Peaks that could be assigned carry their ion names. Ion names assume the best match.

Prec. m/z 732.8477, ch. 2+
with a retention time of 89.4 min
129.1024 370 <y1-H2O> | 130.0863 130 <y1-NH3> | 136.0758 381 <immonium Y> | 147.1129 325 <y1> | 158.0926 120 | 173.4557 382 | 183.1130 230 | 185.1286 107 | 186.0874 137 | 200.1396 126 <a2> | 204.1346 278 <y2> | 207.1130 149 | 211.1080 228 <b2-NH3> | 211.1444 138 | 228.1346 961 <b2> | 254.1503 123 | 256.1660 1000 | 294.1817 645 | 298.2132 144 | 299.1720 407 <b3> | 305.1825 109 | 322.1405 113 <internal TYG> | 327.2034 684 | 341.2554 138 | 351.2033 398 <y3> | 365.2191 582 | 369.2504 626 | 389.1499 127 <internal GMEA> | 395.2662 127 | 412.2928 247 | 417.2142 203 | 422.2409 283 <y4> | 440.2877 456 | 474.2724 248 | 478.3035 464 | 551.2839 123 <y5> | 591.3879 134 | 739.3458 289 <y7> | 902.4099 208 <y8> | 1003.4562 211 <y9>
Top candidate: INAYTYGMEAFGK - 0.99
Mods: none
Elemental formula: C67H97N15O20S
Mass error: +3.6 ppm
Cleavages seen: 10 of 12
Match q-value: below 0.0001
Protein match: DUF4261 domain-containing protein (HMPREF0397_2040, D5RFQ5)
Residues: 169-181
Taxon: Fusobacterium nucleatum
Precursor neutral mass: 1463.681 Da
Stretches of unproven order: I1-N2, G7-M8

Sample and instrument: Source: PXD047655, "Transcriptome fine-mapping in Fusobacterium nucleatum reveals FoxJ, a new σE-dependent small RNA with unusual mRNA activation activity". The origin of the sample is Fusobacterium nucleatum subsp. nucleatum ATCC 23726. Sample conditions: strain: ATCC 23726; material: cells; genome: NZ_CP028109.1. The proteins had been digested by trypsin. Instrument: Orbitrap Fusion; fragmentation: HCD.